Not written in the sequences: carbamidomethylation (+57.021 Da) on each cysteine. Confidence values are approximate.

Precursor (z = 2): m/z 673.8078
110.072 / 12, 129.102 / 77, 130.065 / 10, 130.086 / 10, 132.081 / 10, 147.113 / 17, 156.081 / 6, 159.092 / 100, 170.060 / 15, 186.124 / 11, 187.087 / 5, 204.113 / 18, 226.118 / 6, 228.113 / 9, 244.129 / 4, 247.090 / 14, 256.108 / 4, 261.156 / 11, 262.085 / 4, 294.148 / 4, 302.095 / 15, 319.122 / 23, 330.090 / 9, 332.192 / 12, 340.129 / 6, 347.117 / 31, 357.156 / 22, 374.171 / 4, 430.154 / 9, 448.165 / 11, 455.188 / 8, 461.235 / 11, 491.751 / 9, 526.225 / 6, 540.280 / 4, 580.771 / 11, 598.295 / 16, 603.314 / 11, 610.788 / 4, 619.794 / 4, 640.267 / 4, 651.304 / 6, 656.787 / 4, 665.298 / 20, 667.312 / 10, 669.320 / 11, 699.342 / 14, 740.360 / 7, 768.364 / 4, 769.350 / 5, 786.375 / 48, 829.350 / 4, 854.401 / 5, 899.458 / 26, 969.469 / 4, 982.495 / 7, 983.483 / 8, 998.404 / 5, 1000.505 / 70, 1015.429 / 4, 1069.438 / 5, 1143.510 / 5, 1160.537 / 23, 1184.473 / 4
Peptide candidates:
1. WCTISTHEANK (99%)
PTMs: only the fixed ones
Precursor mass error: -5.5 ppm
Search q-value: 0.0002
Species: Bos taurus
Stretches of unproven order: none
Assigned peaks:
110.072 / 12 [imm(H)], 129.102 / 77 [y1-H2O], 130.065 / 10 [?], 130.086 / 10 [y1-NH3], 132.081 / 10 [?], 147.113 / 17 [y1], 156.081 / 6 [?], 159.092 / 100 [imm(W)], 170.060 / 15 [?], 186.124 / 11 [?], 187.087 / 5 [?], 204.113 / 18 [?], 226.118 / 6 [?], 228.113 / 9 [?], 244.129 / 4 [y2-NH3], 247.090 / 14 [?], 256.108 / 4 [?], 261.156 / 11 [y2], 262.085 / 4 [internal-CT], 294.148 / 4 [?], 302.095 / 15 [?], 319.122 / 23 [a2], 330.090 / 9 [?], 332.192 / 12 [y3], 340.129 / 6 [?], 347.117 / 31 [b2], 357.156 / 22 [?], 374.171 / 4 [?], 430.154 / 9 [b3-H2O], 448.165 / 11 [b3], 455.188 / 8 [internal-STHE], 461.235 / 11 [y4], 491.751 / 9 [y9-H2O++], 526.225 / 6 [?], 540.280 / 4 [?], 580.771 / 11 [y10++], 598.295 / 16 [y5], 603.314 / 11 [?], 610.788 / 4 [?], 619.794 / 4 [?], 640.267 / 4 [?], 651.304 / 6 [?], 656.787 / 4 [?], 665.298 / 20 [parent-NH3++], 667.312 / 10 [?], 669.320 / 11 [?], 699.342 / 14 [y6], 740.360 / 7 [?], 768.364 / 4 [y7-H2O], 769.350 / 5 [y7-NH3], 786.375 / 48 [y7], 829.350 / 4 [?], 854.401 / 5 [?], 899.458 / 26 [y8], 969.469 / 4 [?], 982.495 / 7 [y9-H2O], 983.483 / 8 [y9-NH3], 998.404 / 5 [?], 1000.505 / 70 [y9], 1015.429 / 4 [b8], 1069.438 / 5 [?], 1143.510 / 5 [y10-NH3], 1160.537 / 23 [y10], 1184.473 / 4 [?]

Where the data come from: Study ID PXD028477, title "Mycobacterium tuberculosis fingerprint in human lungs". The study covers Homo sapiens and Mycobacterium tuberculosis H37Rv. Recorded for this sample: material: exhaled breath condensate; extract: total protein, trypsin digest. Proteins were digested with trypsin. Measured on Q Exactive HF-X.